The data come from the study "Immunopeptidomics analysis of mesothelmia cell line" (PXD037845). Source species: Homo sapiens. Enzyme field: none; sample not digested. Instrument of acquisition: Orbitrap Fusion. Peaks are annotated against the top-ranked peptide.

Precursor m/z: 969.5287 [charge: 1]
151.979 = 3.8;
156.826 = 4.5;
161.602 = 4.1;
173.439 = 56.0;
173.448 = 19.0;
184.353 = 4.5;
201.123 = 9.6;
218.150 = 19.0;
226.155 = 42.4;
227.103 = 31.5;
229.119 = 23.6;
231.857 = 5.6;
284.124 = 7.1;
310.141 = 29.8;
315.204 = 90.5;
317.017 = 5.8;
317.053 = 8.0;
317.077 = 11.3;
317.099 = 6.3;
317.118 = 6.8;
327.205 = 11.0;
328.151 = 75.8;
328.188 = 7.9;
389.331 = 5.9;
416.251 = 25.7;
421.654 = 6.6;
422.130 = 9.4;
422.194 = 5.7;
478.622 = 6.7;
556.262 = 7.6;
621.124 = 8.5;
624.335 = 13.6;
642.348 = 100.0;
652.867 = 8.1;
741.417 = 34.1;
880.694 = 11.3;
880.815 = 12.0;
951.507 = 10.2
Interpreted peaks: 218.150 is y2, 315.204 is y3, 416.251 is y4, 642.348 is y6, 741.417 is y7, 229.119 is b2, 328.188 is b3, 624.335 is y6-H2O, 201.123 is a2, 226.155 is internal PK, 227.103 is internal PE, 310.141 is internal PET-H2O, 327.205 is internal TPK, 328.151 is internal PET
Top hit: VEVPETPKA
Posterior probability: 99%
Elemental formula: C43H72N10O15 | Calculated mass: 968.5179 Da | Error: +3.7 ppm | Explained intensity: 69% | Cleavages seen: 5 of 8 | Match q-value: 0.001 | Residues whose order the peaks leave open: V1-E2, P4-E5, K8-A9